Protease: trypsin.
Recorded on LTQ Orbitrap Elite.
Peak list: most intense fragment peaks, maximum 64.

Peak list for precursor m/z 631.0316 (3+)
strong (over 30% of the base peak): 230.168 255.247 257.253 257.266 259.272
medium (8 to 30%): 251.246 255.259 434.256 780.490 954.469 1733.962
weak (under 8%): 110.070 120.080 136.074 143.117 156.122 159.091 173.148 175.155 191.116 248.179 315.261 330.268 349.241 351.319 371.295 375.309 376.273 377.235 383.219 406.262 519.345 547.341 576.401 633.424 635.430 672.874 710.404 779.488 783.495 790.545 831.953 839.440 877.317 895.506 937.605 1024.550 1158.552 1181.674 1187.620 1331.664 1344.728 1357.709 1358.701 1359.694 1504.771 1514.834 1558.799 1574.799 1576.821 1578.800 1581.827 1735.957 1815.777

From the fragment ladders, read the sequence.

Precursor (3+) at m/z 631.0316: neutral mass 1890.073 Da.

We read the y series from the C-terminus, starting from water plus a proton (19.018):
y1 376.273: +357.255 = K(+229.16)
y3 790.545: +414.272 = a gap, perhaps G + K(+229.16)
y4 937.605: +147.060 = F
y6 1181.674: +244.069 = a gap, perhaps D + E, or M(+15.99) + P
y7 1344.728: +163.054 = Y
y9 1514.834: +170.106 = a gap, perhaps A + V, or G + L/I
Step from the last y ion to MH+: 376.25 = F with the terminal +229.16

With a proton (1.007) as the starting point, the b ladder from the N-terminus reads:
b1 377.235: +376.228 = F with the terminal +229.16
b2 434.256: +57.021 = G
b3 547.341: +113.085 = L/I
b4 710.404: +163.063 = Y
b5 839.440: +129.036 = E
b6 954.469: +115.029 = D
b8 1158.552: +204.083 = a gap, perhaps F + G
Gap between the last b ion and the whole peptide (MH+, less water): 714.52 = perhaps K(+229.16) + K(+229.16)

Between the cleavages of b 1158.552 and y 790.545, by the precursor mass: 57.01 = G
Between the cleavages of b 1158.552 and y 376.273, by the precursor mass: 357.26 = K(+229.16)

[TMT6plex]-FGIYEDFGK[TMT6plex]K[TMT6plex] matches; calculated mass 1890.086 Da. Telling L from I takes more than these masses.

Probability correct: 0.99
Annotation:
immonium F: 120.080
immonium Y: 136.074
whole tag: 230.168
a1: 349.241
y1: 376.273
b1: 377.235
a2: 406.262
b2: 434.256
a3: 519.345
b3: 547.341
y7²⁺: 672.874
b4: 710.404
y3: 790.545
b5: 839.440
y4: 937.605
b6: 954.469
b8: 1158.552
y6: 1181.674
y7: 1344.728
y9: 1514.834